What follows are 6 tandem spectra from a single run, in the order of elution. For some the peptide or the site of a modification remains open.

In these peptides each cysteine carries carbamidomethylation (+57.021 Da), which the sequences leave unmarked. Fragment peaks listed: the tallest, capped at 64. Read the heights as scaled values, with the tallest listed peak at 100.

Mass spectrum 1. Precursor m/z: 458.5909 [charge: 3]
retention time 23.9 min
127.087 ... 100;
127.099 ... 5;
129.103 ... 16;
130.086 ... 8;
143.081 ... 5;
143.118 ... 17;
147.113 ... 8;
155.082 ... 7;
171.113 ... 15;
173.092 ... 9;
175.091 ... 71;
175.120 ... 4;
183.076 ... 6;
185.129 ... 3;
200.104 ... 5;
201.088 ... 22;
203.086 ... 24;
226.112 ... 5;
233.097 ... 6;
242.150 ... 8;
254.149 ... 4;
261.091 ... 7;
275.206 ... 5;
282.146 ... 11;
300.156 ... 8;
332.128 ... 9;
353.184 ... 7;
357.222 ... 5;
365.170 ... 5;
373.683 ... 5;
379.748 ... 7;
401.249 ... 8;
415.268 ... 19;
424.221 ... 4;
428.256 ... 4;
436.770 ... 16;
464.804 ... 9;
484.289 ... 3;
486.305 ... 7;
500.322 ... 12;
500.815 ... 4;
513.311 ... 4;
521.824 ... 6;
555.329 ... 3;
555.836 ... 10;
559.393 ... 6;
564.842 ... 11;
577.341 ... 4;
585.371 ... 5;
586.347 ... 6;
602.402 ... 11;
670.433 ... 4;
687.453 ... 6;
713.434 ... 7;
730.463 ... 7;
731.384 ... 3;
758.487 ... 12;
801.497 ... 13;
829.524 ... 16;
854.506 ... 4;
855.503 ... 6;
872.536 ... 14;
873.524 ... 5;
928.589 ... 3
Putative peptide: AMEAVAAQGK[+43.0058]VKK
Confidence: fair, 75%
Could also be: AMEAVAAQGKVK[+43.0058]K - speculative, 5%
The peaks do not settle the modification site.
Assignments, assuming the first: 129.103 [y1-H2O], 130.086 [y1-NH3], 147.113 [y1], 175.091 [a2], 203.086 [b2], 242.150 [internal-AVA], 275.206 [y2], 282.146 [internal-EAV-H2O], 300.156 [internal-EAV], 332.128 [b3], 357.222 [y6-NH3 2+], 401.249 [y7 2+], 428.256 [y8-NH3 2+], 436.770 [y8 2+], 486.305 [y9 2+], 513.311 [y10-NH3 2+], 521.824 [y10 2+], 577.341 [y11-H2O 2+], 585.371 [y5-NH3], 586.347 [y11 2+], 602.402 [y5], 713.434 [y6-NH3], 730.463 [y6], 801.497 [y7], 855.503 [y8-NH3], 872.536 [y8]

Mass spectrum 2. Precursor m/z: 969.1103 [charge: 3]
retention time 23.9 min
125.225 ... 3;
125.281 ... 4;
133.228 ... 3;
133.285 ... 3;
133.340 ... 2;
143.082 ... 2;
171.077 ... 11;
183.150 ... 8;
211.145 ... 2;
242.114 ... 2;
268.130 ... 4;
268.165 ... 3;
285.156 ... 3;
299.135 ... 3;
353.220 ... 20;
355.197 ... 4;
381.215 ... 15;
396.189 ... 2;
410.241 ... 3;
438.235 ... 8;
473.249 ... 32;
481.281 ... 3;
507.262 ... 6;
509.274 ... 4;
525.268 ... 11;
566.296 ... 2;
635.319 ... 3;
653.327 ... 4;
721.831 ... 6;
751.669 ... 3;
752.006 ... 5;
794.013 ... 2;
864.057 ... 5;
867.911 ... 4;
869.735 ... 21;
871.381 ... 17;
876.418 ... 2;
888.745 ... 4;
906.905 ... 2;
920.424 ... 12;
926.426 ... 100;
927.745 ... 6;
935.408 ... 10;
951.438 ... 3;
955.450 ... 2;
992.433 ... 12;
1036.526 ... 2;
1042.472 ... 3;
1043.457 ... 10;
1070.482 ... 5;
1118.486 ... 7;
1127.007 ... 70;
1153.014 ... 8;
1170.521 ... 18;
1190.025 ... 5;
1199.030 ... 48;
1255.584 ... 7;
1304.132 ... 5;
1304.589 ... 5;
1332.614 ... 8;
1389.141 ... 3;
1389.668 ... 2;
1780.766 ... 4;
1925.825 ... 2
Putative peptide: GAP[+15.9949]GPIGSP[+15.9949]GVNGAP[+15.9949]GEAGRDGNP[+15.9949]GNDGAP[+15.9949]GR
Confidence: tentative, 40%
Assignments: 143.082 [internal-P[+15.9949]G-CO], 171.077 [internal-P[+15.9949]G], 183.150 [internal-PI-CO], 211.145 [internal-PI], 242.114 [b3], 268.130 [internal-P[+15.9949]GP], 268.165 [internal-GPI], 299.135 [b4], 355.197 [internal-PIGS], 381.215 [internal-P[+15.9949]GPI], 396.189 [b5], 438.235 [internal-P[+15.9949]GPIG], 473.249 [y5], 481.281 [a6], 509.274 [b6], 525.268 [internal-P[+15.9949]GPIGS], 566.296 [b7], 635.319 [b8-H2O], 653.327 [b8], 721.831 [y15 2+], 871.381 [y18 2+], 888.745 [y29 3+], 906.905 [y19 2+], 926.426 [y30 3+], 935.408 [y20 2+], 951.438 [b22-H2O 2+], 992.433 [y21 2+], 1036.526 [b12], 1043.457 [y11], 1070.482 [y23 2+], 1118.486 [y24-NH3 2+], 1127.007 [y24 2+], 1170.521 [y25 2+], 1190.025 [y26-H2O 2+], 1199.030 [y26 2+], 1255.584 [y27 2+], 1332.614 [y29 2+], 1389.141 [y30 2+]

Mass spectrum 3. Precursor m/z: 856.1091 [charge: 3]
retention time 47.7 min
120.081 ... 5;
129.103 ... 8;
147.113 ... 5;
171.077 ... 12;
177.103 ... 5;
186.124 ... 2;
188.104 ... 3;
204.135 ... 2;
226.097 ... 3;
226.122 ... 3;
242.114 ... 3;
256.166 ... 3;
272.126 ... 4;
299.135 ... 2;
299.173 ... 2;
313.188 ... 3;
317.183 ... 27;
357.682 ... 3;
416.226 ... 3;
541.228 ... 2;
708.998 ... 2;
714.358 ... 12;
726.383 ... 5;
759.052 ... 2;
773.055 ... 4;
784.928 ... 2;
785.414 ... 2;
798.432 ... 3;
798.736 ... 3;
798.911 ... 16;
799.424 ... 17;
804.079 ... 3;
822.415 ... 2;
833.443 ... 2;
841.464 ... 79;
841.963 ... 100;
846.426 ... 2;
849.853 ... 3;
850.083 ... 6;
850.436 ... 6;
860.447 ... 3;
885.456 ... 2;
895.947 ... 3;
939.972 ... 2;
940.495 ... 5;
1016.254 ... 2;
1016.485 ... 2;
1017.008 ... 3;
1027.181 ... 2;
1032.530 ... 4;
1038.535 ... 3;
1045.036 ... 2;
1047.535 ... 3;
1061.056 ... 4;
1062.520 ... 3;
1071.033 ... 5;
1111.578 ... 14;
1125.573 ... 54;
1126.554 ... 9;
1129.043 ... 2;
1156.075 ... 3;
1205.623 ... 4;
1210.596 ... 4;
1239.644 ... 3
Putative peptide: GVVGLP[+15.9949]GQRGERGFP[+15.9949]GLP[+15.9949]GPSGEP[+15.9949]GK
Confidence: speculative, 35%
Assignments: 120.081 [Imm-F], 129.103 [a2], 147.113 [y1], 186.124 [y2-H2O], 204.135 [y2], 242.114 [internal-GPS], 256.166 [b3], 299.135 [internal-P[+15.9949]GQ], 299.173 [y3-H2O], 313.188 [b4], 317.183 [y3], 541.228 [internal-P[+15.9949]GPSGE], 798.911 [b16 2+], 804.079 [y24 3+], 850.436 [parent-NH3 3+], 940.495 [b19 2+], 1032.530 [b21 2+], 1061.056 [b22 2+], 1062.520 [y21-NH3 2+], 1071.033 [y21 2+], 1125.573 [b23 2+], 1156.075 [y23 2+], 1205.623 [y24 2+], 1210.596 [b25 2+]

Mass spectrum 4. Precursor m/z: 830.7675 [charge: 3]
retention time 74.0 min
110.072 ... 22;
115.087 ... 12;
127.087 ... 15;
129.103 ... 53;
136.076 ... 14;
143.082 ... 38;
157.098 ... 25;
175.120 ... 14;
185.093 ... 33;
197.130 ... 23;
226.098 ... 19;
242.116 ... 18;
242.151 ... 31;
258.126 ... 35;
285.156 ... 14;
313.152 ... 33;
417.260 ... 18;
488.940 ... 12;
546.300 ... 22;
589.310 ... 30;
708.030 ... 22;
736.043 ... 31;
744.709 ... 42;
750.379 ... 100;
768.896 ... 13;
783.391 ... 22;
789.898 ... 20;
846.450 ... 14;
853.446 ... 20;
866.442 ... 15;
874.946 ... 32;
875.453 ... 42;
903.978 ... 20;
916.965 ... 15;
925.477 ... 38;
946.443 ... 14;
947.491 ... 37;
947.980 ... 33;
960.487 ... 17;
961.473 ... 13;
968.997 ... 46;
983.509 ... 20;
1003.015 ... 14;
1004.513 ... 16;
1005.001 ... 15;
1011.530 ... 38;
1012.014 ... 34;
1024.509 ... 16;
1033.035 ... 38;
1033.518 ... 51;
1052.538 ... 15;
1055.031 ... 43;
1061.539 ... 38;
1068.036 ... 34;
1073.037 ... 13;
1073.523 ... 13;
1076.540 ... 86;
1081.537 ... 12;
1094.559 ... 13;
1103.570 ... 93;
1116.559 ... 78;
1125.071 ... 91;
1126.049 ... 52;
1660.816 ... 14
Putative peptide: AAVPSGASTGIYEALELRDGDK[+43.0058]AR
Confidence: good, 85%
Assignments: 115.087 [a2], 136.076 [Imm-Y], 143.082 [b2], 175.120 [y1], 242.116 [internal-PSG], 242.151 [b3], 313.152 [internal-PSGA], 417.260 [y3], 589.310 [y5], 750.379 [y21 3+], 789.898 [y13 2+], 846.450 [y14 2+], 866.442 [y15-NH3 2+], 874.946 [y15 2+], 875.453 [y15 2+ isotope], 916.965 [y16-NH3 2+], 925.477 [y16 2+], 960.487 [y17-NH3 2+], 968.997 [y17 2+], 1004.513 [y18 2+], 1024.509 [y19-NH3 2+], 1033.035 [y19 2+], 1068.036 [y20-NH3 2+], 1076.540 [y20 2+], 1116.559 [y21-NH3 2+], 1125.071 [y21 2+]

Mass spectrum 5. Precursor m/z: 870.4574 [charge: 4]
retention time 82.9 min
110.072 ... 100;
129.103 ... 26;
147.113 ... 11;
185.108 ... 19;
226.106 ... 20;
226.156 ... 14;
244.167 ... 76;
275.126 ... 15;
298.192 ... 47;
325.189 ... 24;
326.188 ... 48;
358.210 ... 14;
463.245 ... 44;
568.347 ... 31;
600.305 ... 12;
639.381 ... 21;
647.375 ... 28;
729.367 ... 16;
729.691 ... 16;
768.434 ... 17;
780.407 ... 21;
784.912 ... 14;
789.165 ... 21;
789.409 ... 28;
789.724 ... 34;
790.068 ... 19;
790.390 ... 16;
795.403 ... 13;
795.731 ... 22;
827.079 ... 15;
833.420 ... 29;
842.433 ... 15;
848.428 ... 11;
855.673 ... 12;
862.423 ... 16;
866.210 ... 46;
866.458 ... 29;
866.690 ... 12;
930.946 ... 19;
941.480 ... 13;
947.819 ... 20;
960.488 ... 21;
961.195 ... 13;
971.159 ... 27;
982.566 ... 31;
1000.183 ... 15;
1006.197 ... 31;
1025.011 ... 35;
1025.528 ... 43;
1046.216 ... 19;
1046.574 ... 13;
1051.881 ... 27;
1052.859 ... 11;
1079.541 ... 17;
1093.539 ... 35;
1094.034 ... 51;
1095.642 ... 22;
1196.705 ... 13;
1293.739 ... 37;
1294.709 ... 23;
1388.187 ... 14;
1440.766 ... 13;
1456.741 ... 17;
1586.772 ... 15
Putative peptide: [+26.0157]-IWHHTFYNELRVAPEEHPTLLTEAPLNPK
Confidence: good, 85%
Assignments: 110.072 [Imm-H], 129.103 [y1-H2O], 147.113 [y1], 226.156 [y2-H2O], 244.167 [y2], 275.126 [internal-HH], 298.192 [a2], 325.189 [internal-PLN], 326.188 [b2], 358.210 [y3], 463.245 [b3], 568.347 [y5], 600.305 [b4], 639.381 [y6], 647.375 [y12 2+], 729.367 [b17 3+], 768.434 [y7], 789.165 [y27 4+], 789.409 [y27 4+ isotope], 795.403 [b19 3+], 795.731 [b19 3+ isotope], 848.428 [b6], 866.210 [parent-NH3 4+], 866.458 [parent-NH3 4+ isotope], 960.488 [b15 2+], 971.159 [b24 3+], 982.566 [y9], 1006.197 [y26 3+], 1025.011 [b16 2+], 1051.881 [y27 3+], 1093.539 [b17 2+], 1094.034 [b17 2+ isotope], 1095.642 [y10], 1196.705 [y11], 1293.739 [y12]

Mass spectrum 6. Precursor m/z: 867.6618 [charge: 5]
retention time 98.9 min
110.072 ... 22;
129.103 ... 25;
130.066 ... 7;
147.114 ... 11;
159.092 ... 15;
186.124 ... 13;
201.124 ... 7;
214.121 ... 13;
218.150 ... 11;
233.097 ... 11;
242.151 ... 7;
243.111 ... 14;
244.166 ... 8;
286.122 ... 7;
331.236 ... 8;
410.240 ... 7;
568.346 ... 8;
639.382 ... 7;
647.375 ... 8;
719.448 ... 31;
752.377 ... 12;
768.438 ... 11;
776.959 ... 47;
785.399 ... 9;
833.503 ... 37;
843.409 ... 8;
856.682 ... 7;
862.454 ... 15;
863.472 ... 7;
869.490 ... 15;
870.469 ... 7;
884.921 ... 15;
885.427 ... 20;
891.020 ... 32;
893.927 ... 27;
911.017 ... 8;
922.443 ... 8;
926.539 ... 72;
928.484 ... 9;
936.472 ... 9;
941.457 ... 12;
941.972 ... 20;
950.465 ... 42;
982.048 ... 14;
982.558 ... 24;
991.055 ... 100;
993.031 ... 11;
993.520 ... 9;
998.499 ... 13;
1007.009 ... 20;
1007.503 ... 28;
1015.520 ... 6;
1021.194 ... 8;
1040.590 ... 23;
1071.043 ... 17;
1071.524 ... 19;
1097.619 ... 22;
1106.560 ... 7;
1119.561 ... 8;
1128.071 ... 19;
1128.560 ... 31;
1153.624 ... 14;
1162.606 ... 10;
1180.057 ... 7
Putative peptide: MTADDFKLKYQTENTLLQNVEADIN[+0.9840]GLRPLLDQLTLAK
Confidence: good, 85%
Assignments: 129.103 [y1-H2O], 147.114 [y1], 186.124 [internal-NV-CO], 201.124 [y2-NH3], 214.121 [internal-NV], 218.150 [y2], 233.097 [b2], 242.151 [internal-LQ], 243.111 [internal-QN], 286.122 [b3-H2O], 331.236 [y3], 719.448 [y13 2+], 752.377 [b19 3+], 768.438 [y14-NH3 2+], 776.959 [y14 2+], 785.399 [b20 3+], 833.503 [y15 2+], 843.409 [b14 2+], 884.921 [b15-H2O 2+], 885.427 [b15-H2O 2+ isotope], 891.020 [y16 2+], 893.927 [b15 2+], 922.443 [b8], 926.539 [y17 2+], 941.457 [b16-H2O 2+], 950.465 [b16 2+], 982.048 [y18-H2O 2+], 982.558 [y18-NH3 2+], 991.055 [y18 2+], 998.499 [b17-NH3 2+], 1007.009 [b17 2+], 1007.503 [b17 2+ isotope], 1040.590 [y19 2+], 1071.043 [b18 2+], 1097.619 [y20 2+], 1119.561 [b19-NH3 2+], 1128.071 [b19 2+]

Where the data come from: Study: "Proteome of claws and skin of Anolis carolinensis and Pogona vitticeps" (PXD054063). The study covers Anolis carolinensis and Pogona vitticeps. The study tests whether genes linked to claws (hair keratin homologs and epidermal differentiation complex genes EDYM1 and EDCCs) are expressed as proteins in lizard claws. Claws or claw-bearing toes and skin of the green anole and bearded dragon were compared by shotgun proteomics. Tissue lysed in urea/thiourea/CHAPSO/DTT at 70 °C, homogenized, reduced, alkylated, SP3 bead cleanup, trypsin/LysC digestion, SPE; nano-LC Ultimate 3000 with Orbitrap Exploris 480 and FAIMS. Conditions of this sample: material: back skin. Enzyme: trypsin. Mass spectrometer: Orbitrap Exploris 480. Fragmentation method: HCD.